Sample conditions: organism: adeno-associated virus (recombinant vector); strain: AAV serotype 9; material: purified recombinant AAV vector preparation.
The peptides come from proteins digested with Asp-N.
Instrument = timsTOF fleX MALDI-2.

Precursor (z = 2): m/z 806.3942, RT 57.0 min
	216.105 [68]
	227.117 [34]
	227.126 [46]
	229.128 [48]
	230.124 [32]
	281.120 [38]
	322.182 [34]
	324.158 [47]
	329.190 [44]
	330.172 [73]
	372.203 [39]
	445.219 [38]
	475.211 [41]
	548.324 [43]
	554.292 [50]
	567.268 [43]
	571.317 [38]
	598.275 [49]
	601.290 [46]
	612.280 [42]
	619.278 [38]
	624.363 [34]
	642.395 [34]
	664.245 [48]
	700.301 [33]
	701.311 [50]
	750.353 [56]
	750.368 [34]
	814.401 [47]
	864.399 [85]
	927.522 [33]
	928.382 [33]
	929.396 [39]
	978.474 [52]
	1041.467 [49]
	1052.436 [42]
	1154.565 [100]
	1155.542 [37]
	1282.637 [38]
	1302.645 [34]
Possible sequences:
- DLTQLLNNM[Oxidation]RSQY, probability 99%
Calculated mass: 1610.7723 Da
Mass error: +1.0 ppm
Measured neutral mass: 1610.774 Da
Termini: one end was not made by the enzyme
Stretches of unproven order: D1-T3, M9-S11, Q12-Y13
Peak labels:
y5 700.301
y7 928.382
y8 1041.467
y9 1154.565
y10 1282.637
b3 330.172
b5 571.317
b11 1302.645
y6-CH4SO 750.353
y7-CH4SO 864.399
b5-NH3 554.292